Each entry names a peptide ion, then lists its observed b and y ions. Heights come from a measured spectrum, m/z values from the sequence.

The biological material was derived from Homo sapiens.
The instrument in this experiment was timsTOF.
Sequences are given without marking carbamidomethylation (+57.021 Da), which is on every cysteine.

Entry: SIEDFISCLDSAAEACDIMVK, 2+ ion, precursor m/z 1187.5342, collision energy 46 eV
	765.3633 <100> y6
	445.1929 <85> b4
	1309.5763 <74> y12
	1036.4802 <70> y9
	592.2613 <61> b5
	490.3058 <52> y4
	605.3327 <52> y5
	1338.5883 <45> b12
	377.2217 <44> y3
	705.3454 <39> b6
	965.4431 <38> y8
	836.4005 <34> y7
	792.3774 <30> b7
	1669.7230 <28> y15
	1422.6603 <24> y13
	1180.5190 <21> b10

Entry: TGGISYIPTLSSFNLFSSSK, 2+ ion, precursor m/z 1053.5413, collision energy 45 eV
	579.2773 <100> b6
	692.3614 <100> b7
	408.2089 <68> y4
	1103.5367 <41> y10
	555.2773 <37> y5
	416.2140 <37> b5
	1016.5048 <36> y9
	329.1819 <32> b4
	1414.7213 <32> y13
	668.3614 <27> y6
	890.4618 <21> b9
	1003.5459 <19> b10
	1216.6208 <15> y11
	1527.8053 <9> y14

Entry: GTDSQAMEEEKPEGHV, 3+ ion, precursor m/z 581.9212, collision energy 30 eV
	592.7662 <100> y10(2+)
	735.8301 <92> y13(2+)
	527.2460 <83> y9(2+)
	793.3436 <76> y14(2+)
	628.2848 <71> y11(2+)
	538.2620 <69> y5
	1184.5253 <68> y10
	666.3569 <55> y6
	333.6821 <47> y6(2+)
	692.3141 <42> y12(2+)
	312.1666 <41> y3
	1053.4847 <39> y9
	924.4421 <38> y8
	1255.5624 <37> y11
	560.2311 <35> b6
	489.1940 <30> b5
	274.1034 <28> b3
	795.3995 <27> y7
	691.2715 <26> b7
	255.1452 <22> y2
	361.1354 <18> b4
	441.2092 <16> y4

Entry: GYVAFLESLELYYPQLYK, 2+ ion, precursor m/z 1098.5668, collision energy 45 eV
	648.3715 <100> y5
	391.1976 <89> b4
	780.3926 <57> b7
	867.4247 <57> b8
	811.4349 <45> y6
	1216.6249 <38> y9
	974.4982 <32> y7
	1087.5823 <30> y8

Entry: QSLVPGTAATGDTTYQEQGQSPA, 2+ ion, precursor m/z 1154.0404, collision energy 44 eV
	754.4094 <100> b8
	329.1819 <87> b3
	428.2504 <83> b4
	587.2784 <39> y6
	683.3723 <38> b7
	825.4465 <38> b9

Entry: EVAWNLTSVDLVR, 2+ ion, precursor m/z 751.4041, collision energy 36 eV
	789.4465 <100> y7
	902.5306 <46> y8
	1016.5735 <34> y9
	713.3617 <25> b6
	688.3988 <23> y6
	502.2984 <20> y4
	300.1554 <17> b3
	601.3668 <17> y5
	274.1874 <16> y2
	1115.5367 <16> b10
	486.2347 <15> b4
	387.2714 <15> y3
	1372.7583 <14> y12
	229.1183 <13> b2
	1273.6899 <11> y11
	814.4094 <9> b7
	1202.6528 <8> y10
	1000.5098 <7> b9
	600.2776 <7> b5

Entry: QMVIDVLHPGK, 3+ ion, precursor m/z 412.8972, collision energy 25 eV
	438.2459 <100> y4
	301.1870 <66> y3
	765.4254 <55> y7
	650.3984 <51> y6
	439.7584 <31> y8(2+)
	551.3300 <30> y5
	587.2858 <29> b5
	276.1686 <27> y5(2+)
	878.5094 <23> y8
	489.2926 <19> y9(2+)
	383.2163 <15> y7(2+)
	359.1747 <12> b3
	472.2588 <12> b4
	977.5778 <10> y9
	260.1064 <5> b2

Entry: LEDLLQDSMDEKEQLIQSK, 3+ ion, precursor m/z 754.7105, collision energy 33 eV
	1010.4988 <100> y17(2+)
	896.4433 <86> y15(2+)
	609.3223 <81> y10(2+)
	839.9012 <74> y14(2+)
	584.3290 <74> b5
	914.4465 <68> b8
	952.9854 <67> y16(2+)
	551.8088 <65> y9(2+)
	827.4146 <57> b7
	243.1339 <56> b2
	471.2449 <50> b4
	234.1448 <47> y2
	674.8425 <46> y11(2+)
	716.4301 <38> y6
	894.4220 <38> b15(2+)
	1160.5140 <38> b10
	1289.5565 <36> b11
	358.1609 <35> b3
	362.2034 <35> y3
	837.8800 <34> b14(2+)
	712.3876 <33> b6
	588.3715 <30> y5
	1075.0201 <30> y18(2+)
	775.8719 <29> y13(2+)
	845.4727 <27> y7
	1348.6777 <25> y11
	475.2875 <25> y4
	718.3585 <19> y12(2+)
	1045.4871 <19> b9
	1674.7527 <15> b14

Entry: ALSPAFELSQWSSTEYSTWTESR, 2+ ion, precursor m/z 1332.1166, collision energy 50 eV
	716.3614 <100> b7
	440.2504 <89> b5
	492.2412 <77> y4
	829.4454 <72> b8
	1029.4636 <68> y8
	391.1936 <67> y3
	678.3206 <63> y5
	916.4775 <63> b9
	1044.5360 <59> b10
	1505.7271 <51> b14
	866.4003 <50> y7
	1619.6973 <46> y13
	1259.5538 <44> y10
	779.3682 <37> y6
	262.1510 <33> y2
	1433.6179 <32> y12
	1230.6154 <26> b11
	1634.7697 <24> b15
	587.3188 <20> b6

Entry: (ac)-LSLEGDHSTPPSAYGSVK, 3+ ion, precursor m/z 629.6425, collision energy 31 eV
	822.8969 <100> y16(2+)
	453.2400 <93> y9(2+)
	766.3548 <90> y15(2+)
	866.4128 <85> y17(2+)
	503.7638 <75> y10(2+)
	615.8093 <70> y12(2+)
	711.3672 <70> y7
	794.3679 <65> b7
	404.7136 <55> y8(2+)
	808.4199 <51> y8
	553.2980 <48> y5
	905.4727 <46> y9
	588.7802 <45> b11(2+)
	441.2036 <37> b8(2+)
	982.4476 <35> b9
	485.2606 <34> b4
	657.3090 <34> b6
	1006.5204 <30> y10
	1093.5524 <28> y11
	624.3351 <21> y6
	701.8335 <19> y14(2+)
	1402.6598 <18> y14
	881.4000 <17> b8

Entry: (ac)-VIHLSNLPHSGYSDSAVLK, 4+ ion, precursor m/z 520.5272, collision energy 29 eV
	517.3344 <100> y5
	630.8146 <91> y12(2+)
	719.3934 <86> y7
	582.2882 <83> y11(2+)
	724.3701 <73> b13(2+)
	260.1969 <65> y2
	744.3781 <58> y14(2+)
	430.3024 <55> y4
	599.3224 <47> b11(2+)
	969.5076 <46> y18(2+)
	632.3614 <42> y6
	359.2653 <39> y3
	939.4782 <39> y9
	706.3882 <33> b6
	505.3133 <29> b4
	916.5251 <26> b8
	882.4567 <20> y8

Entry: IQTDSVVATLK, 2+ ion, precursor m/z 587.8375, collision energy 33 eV
	933.5251 <100> y9
	1061.5837 <45> y10
	915.4782 <34> b9
	343.1976 <28> b3
	717.4505 <28> y7
	361.2445 <27> y3
	531.3501 <25> y5
	832.4775 <20> y8
	743.3934 <20> b7
	432.2816 <19> y4
	260.1969 <18> y2
	242.1499 <16> b2
	814.4305 <15> b8
	630.4185 <12> y6
	644.3250 <10> b6
	1028.5623 <8> b10

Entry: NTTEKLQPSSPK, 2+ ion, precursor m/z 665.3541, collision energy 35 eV
	815.4258 <100> b7
	331.1976 <93> y3
	643.3409 <89> y6
	244.1656 <86> y2
	687.3672 <44> b6
	999.5106 <39> b9

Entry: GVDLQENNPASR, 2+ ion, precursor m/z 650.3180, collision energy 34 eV
	787.3693 <100> y7
	915.4279 <93> y8
	430.2408 <75> y4
	658.3267 <59> y6
	642.3093 <35> b6
	272.1241 <29> b3
	1143.5389 <29> y10
	544.2838 <22> y5
	513.2667 <19> b5
	385.2082 <17> b4
	1028.5120 <15> y9
	262.1510 <13> y2
	333.1881 <10> y3
	870.3952 <7> b8
	756.3522 <4> b7
	1038.4851 <4> b10
	1125.5171 <2> b11
	967.4479 <2> b9